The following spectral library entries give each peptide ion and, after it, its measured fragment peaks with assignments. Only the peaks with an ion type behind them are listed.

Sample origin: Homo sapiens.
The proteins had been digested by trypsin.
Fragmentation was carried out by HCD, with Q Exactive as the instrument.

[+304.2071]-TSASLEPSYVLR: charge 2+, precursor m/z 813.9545
102.055 8 Imm-E
112.087 8 Imm-R-NH3
136.076 34 Imm-Y
158.092 12 y1-NH3+
175.119 62 y1+
288.203 9 y2+
305.214 39 cleaved tag
330.145 11 internal PSY-H2O
348.155 15 internal PSY
406.262 16 b1+
447.224 13 internal PSYV
493.295 7 b2+
564.333 8 b3+
623.367 7 a4+
651.363 19 b4+
717.392 11 y6-NH3+
734.419 100 y6+
764.447 14 b5+
893.496 38 b6+
1063.581 9 y9+
1134.617 7 y10+
1221.651 15 y11+
How sure: 0.99

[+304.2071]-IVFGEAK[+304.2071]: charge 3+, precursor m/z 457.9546
102.055 24 Imm-E
120.081 100 Imm-F
159.076 8 internal GE-CO
173.092 2 internal EA-CO
177.102 4 internal FG-CO
183.077 3 internal EA-H2O
187.071 16 internal GE
201.087 1 internal EA
205.097 6 internal FG
226.164 2 y1++
261.682 3 y2++
305.214 22 cleaved tag
334.140 2 internal FGE
390.303 28 a1+
418.298 79 b1+
434.293 1 y1-NH3+
451.320 55 y1+
489.372 6 a2+
517.367 67 b2+
522.357 33 y2+
633.389 2 y3-H2O+
636.440 4 a3+
651.399 3 y3+
664.435 10 b3+
690.409 2 y4-H2O+
708.421 6 y4+
721.456 16 b4+
822.503 1 a5+
850.498 4 b5+
How sure: 0.99

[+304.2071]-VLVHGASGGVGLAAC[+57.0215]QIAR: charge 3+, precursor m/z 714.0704
101.071 3 Imm-Q
110.072 100 Imm-H
158.092 3 y1-NH3+
167.092 2 internal HG-CO
175.119 14 y1+
195.088 12 internal HG
229.129 3 y2-NH3+
246.156 3 y2+
266.124 3 internal HGA
289.096 6 internal C[+57.0215]Q
305.214 7 cleaved tag
360.134 3 internal AC[+57.0215]Q
376.287 7 a1+
377.251 26 b4++
404.283 28 b1+
405.761 34 b5++
441.280 10 b6++
473.217 3 internal AC[+57.0215]QI
475.791 4 b7-H2O++
484.795 4 b7++
487.297 2 y4+
489.371 3 a2+
504.301 5 b8-H2O++
513.306 3 b8++
517.367 51 b2+
541.817 16 b9++
588.440 7 a3+
591.351 4 b10++
616.435 68 b3+
619.862 7 b11++
647.330 5 y5+
718.366 9 y6+
725.501 2 a4+
753.491 4 b4+
789.404 16 y7+
902.489 6 y8+
959.509 27 y9+
1058.576 5 y10+
1115.597 7 y11+
1172.620 13 y12+
1259.652 17 y13+
1330.689 8 y14+
1387.711 23 y15+
1524.769 5 y16+
How sure: 0.99

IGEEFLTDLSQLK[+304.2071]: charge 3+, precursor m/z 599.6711
101.071 12 Imm-Q
102.055 6 Imm-E
120.081 13 Imm-F
159.076 5 internal GE-CO
171.113 10 b2+
183.113 2 internal LS-H2O
187.071 14 internal GE
197.128 10 internal LT-H2O
199.071 3 internal TD-H2O
201.123 10 internal LS
215.139 3 internal LT
216.098 11 internal SQ
217.082 7 internal TD
229.118 3 internal DL
233.164 6 internal FL-CO
241.082 3 internal EE-H2O
249.123 4 internal EF-CO
259.092 7 internal EE
261.159 6 internal FL
277.118 9 internal EF
300.155 7 b3+
305.214 8 cleaved tag
312.155 4 internal LTD-H2O
316.113 16 internal GEE
330.165 7 internal LTD
372.192 3 internal EFL-H2O
388.150 2 internal EEF-H2O
390.202 3 internal EFL
406.160 3 internal EEF
411.187 2 b4-H2O+
429.195 6 b4+
451.319 100 y1+
463.182 7 internal GEEF
477.234 3 internal FLTD
548.271 6 a5+
564.403 45 y2+
576.266 12 b5+
675.435 12 y3-NH3+
689.350 4 b6+
692.461 5 y3+
779.493 6 y4+
887.414 2 b8-H2O+
905.424 6 b8+
How sure: 0.99